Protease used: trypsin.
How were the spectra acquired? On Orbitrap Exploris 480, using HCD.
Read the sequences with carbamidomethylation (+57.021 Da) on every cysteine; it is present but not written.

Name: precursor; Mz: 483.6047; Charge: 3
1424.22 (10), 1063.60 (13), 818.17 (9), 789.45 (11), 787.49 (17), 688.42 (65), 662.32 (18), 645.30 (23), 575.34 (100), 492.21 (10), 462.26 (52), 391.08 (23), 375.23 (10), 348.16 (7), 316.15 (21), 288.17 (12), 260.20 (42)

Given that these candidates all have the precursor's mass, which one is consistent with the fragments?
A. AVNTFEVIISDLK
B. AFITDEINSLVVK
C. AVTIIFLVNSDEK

Answer: A
The b and y ions that match come to 9 for A, 0 for B and 0 for C.

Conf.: near certain, 99%
Interpreted peaks: 260.20 is y2 | 375.23 is y3 | 462.26 is y4 | 575.34 is y5 | 288.17 is y5++ | 688.42 is y6 | 787.49 is y7 | 1063.60 is y9 | 662.32 is b6 | 316.15 is int(ISD) | 492.21 is int(NTFE)